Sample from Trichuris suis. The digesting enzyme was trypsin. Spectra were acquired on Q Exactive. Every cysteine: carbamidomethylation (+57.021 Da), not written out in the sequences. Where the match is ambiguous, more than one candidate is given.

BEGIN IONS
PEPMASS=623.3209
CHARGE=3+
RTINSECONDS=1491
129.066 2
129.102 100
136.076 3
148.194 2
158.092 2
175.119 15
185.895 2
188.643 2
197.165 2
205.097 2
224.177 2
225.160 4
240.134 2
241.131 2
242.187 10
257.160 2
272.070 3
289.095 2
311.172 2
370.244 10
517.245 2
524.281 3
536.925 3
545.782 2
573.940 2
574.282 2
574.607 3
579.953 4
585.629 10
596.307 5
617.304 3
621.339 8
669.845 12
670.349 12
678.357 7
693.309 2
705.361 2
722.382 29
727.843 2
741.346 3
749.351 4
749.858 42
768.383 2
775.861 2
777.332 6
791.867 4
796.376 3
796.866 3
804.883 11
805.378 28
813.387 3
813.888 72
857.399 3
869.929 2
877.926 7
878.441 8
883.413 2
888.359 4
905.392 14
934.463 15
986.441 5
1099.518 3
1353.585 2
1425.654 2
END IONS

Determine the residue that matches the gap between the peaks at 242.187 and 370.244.
Gap of 128.057 observed, consistent with residue mass 128.059 for glutamine (Q).

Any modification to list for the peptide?
Negative.

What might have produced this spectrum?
{"LKQCFTRPDTPSYVR": "99%"}

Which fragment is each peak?
y1+ +R at 175.119, y4+ +SYV at 524.281, y5+ +P at 621.339, y5++ at 311.172, y6+ +T at 722.382, y8+ +PD at 934.463, y9++ +R at 545.782, y10++ +T at 596.307, y11++ +F at 669.845, y12++ +C at 749.858, y13++ +Q at 813.888, y14++ +K at 877.926, y14+++ at 585.629, b2+ +LK at 242.187, b3+ +Q at 370.244, y1-NH3+ at 158.092, y2-NH3+ at 257.160, y6-NH3+ at 705.361, y12-NH3++ at 741.346, y13-H2O++ at 804.883, y13-NH3++ at 805.378, b2-H2O+ at 224.177, b2-NH3+ at 225.160, int QC at 289.095, Y immonium at 136.076, y11++ M+1 at 670.349